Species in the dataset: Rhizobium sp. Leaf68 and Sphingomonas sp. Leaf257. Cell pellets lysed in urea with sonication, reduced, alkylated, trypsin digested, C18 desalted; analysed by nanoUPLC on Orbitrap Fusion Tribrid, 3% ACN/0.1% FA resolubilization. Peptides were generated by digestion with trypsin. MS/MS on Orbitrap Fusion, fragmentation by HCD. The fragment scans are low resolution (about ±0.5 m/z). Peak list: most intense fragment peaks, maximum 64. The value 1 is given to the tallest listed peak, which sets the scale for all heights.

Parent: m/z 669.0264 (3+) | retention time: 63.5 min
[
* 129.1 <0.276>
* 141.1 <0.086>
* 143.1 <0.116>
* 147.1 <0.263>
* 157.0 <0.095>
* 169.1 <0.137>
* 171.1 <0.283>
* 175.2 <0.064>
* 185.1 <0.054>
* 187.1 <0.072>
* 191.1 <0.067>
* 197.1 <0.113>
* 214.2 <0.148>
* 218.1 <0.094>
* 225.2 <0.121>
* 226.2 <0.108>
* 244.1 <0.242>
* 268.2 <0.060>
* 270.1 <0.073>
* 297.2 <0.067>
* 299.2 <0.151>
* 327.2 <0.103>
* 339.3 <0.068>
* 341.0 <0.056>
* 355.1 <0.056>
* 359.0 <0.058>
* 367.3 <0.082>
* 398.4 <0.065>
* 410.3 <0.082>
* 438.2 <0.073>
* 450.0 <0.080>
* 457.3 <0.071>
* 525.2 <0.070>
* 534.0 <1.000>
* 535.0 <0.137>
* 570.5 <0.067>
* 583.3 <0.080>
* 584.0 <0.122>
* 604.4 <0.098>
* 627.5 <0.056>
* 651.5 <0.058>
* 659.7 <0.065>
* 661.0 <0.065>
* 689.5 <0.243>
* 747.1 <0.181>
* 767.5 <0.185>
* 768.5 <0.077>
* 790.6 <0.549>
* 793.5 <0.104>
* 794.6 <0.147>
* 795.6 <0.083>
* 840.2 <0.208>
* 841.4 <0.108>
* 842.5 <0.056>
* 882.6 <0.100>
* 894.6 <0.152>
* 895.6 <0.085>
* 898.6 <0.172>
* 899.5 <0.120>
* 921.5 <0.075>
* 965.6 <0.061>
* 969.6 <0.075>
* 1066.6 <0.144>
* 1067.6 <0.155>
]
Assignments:
| m/z | ion |
|---|---|
| 147.1 | y_1 +K |
| 218.1 | y_2 +A |
| 793.5 | y_7 |
| 604.4 | y_11++ |
| 661.0 | y_12++ +L |
| 689.5 | y_13++ +G |
| 747.1 | y_14++ +N[Deamidated] |
| 790.6 | y_15++ +S |
| 840.2 | y_16++ +V |
| 157.0 | b_2 +GV |
| 214.2 | b_3 +G |
| 327.2 | b_4 +L |
| 894.6 | b_18++ |
| 965.6 | y_19-H2O++ |
| 398.4 | a_5 |
| 129.1 | a_2 or y_1-H2O |
| 299.2 | y_3-H2O or a_4 |
Likeliest peptide: GVGLVSN[Deamidated]GLGEEVGKQYVAK
Certainty: fairly confident
Precursor error: +2.3 ppm
Bond coverage: 11 of 19
Measured neutral mass: 2004.057 Da
Residues the ladder does not order: G1-V2, G10-V13, G14-V18